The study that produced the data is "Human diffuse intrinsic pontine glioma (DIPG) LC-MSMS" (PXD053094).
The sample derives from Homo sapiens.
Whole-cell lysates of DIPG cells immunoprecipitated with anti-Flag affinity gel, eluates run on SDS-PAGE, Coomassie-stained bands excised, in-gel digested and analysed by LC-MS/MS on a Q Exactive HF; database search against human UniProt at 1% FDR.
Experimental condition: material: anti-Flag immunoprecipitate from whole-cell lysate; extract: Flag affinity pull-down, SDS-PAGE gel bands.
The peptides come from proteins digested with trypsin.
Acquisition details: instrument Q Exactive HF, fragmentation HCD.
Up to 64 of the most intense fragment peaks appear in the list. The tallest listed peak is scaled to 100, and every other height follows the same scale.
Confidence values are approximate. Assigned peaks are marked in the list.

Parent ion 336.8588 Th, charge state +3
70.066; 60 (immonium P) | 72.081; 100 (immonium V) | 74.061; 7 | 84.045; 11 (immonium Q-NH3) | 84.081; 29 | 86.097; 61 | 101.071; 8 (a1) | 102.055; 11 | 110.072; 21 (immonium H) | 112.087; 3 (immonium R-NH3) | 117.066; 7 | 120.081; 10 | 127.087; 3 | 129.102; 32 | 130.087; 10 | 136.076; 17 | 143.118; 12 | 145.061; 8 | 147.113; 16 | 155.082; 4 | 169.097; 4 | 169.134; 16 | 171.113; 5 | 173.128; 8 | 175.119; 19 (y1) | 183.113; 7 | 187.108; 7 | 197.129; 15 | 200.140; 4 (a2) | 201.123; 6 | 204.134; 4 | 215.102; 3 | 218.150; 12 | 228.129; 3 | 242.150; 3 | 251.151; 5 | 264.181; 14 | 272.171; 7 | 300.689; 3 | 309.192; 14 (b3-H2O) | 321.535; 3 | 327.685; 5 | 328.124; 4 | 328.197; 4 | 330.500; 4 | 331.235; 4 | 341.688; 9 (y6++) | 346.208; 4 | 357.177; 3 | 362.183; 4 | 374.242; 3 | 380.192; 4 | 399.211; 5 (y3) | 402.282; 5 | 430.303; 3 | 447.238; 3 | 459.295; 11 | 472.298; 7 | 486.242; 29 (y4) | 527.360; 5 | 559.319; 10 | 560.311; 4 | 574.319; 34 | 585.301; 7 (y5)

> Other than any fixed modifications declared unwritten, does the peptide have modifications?
No modifications to list.

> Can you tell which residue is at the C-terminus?
That is arginine (R).

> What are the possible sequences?
QVVPVSSHR 0.98

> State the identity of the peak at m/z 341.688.
m/z 341.688, ion y6++, the last 6 residues (PVSSHR), charge 2+.